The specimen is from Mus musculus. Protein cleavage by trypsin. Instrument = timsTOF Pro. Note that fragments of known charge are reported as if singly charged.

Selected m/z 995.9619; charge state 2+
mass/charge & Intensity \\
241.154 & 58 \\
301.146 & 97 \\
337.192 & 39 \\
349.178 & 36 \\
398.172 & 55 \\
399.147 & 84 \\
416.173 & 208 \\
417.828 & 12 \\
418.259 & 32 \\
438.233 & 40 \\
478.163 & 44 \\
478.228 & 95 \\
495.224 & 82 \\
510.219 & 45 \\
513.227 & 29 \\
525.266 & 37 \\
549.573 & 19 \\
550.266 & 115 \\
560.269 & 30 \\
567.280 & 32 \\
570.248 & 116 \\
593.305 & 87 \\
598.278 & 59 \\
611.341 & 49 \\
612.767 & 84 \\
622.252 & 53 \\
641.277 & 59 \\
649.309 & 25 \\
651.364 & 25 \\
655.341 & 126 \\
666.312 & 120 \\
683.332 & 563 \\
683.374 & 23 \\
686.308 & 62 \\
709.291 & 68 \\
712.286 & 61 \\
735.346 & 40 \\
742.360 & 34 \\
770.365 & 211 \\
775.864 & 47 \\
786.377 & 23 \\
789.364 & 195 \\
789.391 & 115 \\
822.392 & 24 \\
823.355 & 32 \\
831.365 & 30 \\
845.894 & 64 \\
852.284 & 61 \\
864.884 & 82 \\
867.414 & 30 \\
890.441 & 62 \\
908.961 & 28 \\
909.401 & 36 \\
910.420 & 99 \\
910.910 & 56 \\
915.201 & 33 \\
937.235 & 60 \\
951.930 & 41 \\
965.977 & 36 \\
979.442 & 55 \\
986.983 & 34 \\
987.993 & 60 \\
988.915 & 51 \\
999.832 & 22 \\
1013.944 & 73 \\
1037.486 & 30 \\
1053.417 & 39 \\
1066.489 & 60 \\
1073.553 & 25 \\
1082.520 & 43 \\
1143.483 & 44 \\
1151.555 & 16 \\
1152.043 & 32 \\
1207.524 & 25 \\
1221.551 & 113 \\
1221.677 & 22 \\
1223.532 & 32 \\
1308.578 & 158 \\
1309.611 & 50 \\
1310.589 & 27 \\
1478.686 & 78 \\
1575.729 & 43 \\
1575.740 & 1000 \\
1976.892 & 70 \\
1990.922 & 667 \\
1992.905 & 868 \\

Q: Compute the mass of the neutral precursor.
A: From (m/z − 1.00728) × 2 we get 1989.909 Da.

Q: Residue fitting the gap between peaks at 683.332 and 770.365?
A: Peak-to-peak difference 87.033; matches serine (S), residue mass 87.032.

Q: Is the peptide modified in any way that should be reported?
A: Yep: carbamidomethylation on C14.

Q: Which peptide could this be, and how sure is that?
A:
- TAQDPGISPSQSLC(cam)AESSR | 99%

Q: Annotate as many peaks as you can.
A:
1575.740 → y15
683.332 → b7
770.365 → b8
416.173 → b4
1308.578 → y12
655.341 → a7
666.312 → b7-NH3
570.248 → b6
1221.551 → y11
301.146 → b3
478.228 → y4
399.147 → b4-NH3
495.224 → b5-H2O
1478.686 → y14
709.291 → y6
845.894 → y16++
398.172 → b4-H2O
1082.520 → b11
909.401 → y8
349.178 → y3
867.414 → b9
1037.486 → y9
513.227 → b5
822.392 → y7
1151.555 → b12-H2O

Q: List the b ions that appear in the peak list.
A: b3, b4, b5, b6, b7, b8, b9 and b11.

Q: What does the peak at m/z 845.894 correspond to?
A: m/z: 845.894 | Ion: y16++ | Description: the last 16 residues (DPGISPSQSLCAESSR), charge 2+